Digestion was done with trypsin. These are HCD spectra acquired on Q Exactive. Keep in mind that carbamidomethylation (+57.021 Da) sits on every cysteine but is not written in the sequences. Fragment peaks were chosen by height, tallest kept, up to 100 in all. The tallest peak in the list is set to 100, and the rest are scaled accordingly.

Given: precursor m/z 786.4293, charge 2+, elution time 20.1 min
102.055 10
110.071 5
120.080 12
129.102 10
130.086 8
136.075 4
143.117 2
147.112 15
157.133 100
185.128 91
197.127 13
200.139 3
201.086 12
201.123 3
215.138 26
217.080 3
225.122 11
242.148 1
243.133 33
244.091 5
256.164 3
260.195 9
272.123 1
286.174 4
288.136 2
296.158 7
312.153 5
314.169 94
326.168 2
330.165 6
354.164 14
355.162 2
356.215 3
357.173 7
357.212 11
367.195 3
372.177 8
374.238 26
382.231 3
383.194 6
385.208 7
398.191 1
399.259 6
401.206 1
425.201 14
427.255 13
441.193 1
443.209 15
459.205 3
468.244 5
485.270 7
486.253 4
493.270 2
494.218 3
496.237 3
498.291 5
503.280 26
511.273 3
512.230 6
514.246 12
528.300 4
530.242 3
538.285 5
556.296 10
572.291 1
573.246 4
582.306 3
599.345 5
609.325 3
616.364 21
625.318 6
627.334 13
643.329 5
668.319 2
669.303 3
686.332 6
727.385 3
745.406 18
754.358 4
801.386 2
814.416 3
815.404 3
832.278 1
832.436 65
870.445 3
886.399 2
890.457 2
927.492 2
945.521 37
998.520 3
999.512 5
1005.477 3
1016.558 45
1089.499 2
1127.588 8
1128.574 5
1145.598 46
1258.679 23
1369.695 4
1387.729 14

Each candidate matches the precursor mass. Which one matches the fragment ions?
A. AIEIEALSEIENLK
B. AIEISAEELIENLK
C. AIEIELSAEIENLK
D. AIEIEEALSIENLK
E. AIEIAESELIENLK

Answer: A (AIEIEALSEIENLK).

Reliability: 99%
Assigned peaks: Imm-E 102.055 | y1-H2O 129.102 | y1-NH3 130.086 | y1 147.112 | a2 157.133 | b2 185.128 | int. EA 201.086 | int. LS 201.123 | int. IE-CO 215.138 | int. SE 217.080 | int. IE-H2O 225.122 | int. IE 243.133 | int. EN 244.091 | y2 260.195 | a3 286.174 | b3-H2O 296.158 | int. LSE-H2O 312.153 | b3 314.169 | int. LSE 330.165 | int. EIE-H2O 354.164 | int. IEI 356.215 | int. IEN 357.173 | y3-NH3 357.212 | int. EIE 372.177 | y3 374.238 | a4 399.259 | b4 427.255 | int. EIEA 443.209 | int. SEIE 459.205 | y4-H2O 485.270 | y4-NH3 486.253 | y4 503.280 | a5 528.300 | b5-H2O 538.285 | b5 556.296 | b6-H2O 609.325 | y5 616.364 | b6 627.334 | y6 745.406 | y7-NH3 815.404 | y7 832.436 | y8 945.521 | y9 1016.558 | y10-H2O 1127.588 | y10-NH3 1128.574 | y10 1145.598 | y11 1258.679 | y12 1387.729